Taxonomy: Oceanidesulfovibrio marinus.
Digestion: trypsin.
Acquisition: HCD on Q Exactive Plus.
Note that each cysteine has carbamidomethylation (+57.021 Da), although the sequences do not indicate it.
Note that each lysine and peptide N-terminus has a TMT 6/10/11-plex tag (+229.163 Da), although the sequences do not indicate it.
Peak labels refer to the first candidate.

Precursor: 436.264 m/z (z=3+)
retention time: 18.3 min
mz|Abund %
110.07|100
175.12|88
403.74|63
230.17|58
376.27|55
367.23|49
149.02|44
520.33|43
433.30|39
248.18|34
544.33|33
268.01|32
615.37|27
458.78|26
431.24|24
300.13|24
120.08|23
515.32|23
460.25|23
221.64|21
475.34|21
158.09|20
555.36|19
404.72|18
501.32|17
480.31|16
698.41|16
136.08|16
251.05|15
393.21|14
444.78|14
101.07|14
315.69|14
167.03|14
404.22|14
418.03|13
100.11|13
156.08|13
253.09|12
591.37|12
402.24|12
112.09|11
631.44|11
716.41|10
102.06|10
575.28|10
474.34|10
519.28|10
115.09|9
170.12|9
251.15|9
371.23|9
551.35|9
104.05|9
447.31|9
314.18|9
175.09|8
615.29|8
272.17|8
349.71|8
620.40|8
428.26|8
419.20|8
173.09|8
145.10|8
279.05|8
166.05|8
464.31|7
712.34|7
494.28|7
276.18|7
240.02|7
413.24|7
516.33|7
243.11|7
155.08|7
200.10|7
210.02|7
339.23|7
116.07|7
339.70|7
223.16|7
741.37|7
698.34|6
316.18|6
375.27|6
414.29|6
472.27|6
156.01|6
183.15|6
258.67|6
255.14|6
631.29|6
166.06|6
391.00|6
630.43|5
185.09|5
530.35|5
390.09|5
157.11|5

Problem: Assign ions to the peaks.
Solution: 376.27 (y1), 433.30 (y2), 520.33 (y3), 591.37 (y4), 431.24 (b2), 544.33 (b3), 615.37 (b4), 716.41 (b5), 413.24 (b2-H2O), 698.41 (b5-H2O), 516.33 (a3), 230.17 (intact tag)

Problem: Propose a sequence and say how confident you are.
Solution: NSLATASGK
ID confidence: 0.99

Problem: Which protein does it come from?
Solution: Chemotaxis protein (E8L03_04815, A0ABX6NDN5), residues 98 to 106.

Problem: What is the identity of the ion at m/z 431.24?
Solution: Ion: b2. m/z: 431.24. Corresponds to the first 2 residues (NS), charge 1+.